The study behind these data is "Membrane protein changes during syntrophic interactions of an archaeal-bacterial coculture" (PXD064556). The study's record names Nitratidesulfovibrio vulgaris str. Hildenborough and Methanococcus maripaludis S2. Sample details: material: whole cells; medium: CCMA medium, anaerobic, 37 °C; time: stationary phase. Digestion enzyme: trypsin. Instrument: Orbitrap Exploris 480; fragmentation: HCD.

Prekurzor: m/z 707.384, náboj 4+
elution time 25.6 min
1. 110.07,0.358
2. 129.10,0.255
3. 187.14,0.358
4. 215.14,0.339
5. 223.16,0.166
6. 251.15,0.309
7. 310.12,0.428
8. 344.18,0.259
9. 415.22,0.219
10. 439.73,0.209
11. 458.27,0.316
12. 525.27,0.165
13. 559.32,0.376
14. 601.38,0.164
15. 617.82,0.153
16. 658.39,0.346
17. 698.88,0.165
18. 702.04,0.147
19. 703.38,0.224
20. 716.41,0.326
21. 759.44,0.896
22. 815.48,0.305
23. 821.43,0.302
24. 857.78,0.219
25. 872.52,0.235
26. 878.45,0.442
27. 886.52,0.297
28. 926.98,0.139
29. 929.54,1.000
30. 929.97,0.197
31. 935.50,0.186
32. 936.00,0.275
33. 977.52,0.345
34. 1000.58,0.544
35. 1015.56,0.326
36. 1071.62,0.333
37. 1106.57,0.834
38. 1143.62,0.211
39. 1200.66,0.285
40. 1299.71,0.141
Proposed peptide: KKYDLAHIESGAIFREHIGGGTELGK (low)
Neutral mass: 2825.507 Da
Explained peaks:
  110.07 immonium H
  129.10 b2²⁺
  703.38 y20³⁺
  821.43 y16²⁺
  977.52 y19-NH3²⁺
Further peaks fit a co-eluting peptide: HLQSQNIGVQEAVDNALRK/3 at m/z 707.38, with b2 251.15, y5 601.38, y6 716.41, y7 815.48, b8 878.45, y8 886.52, y9 1015.56, y12 1299.71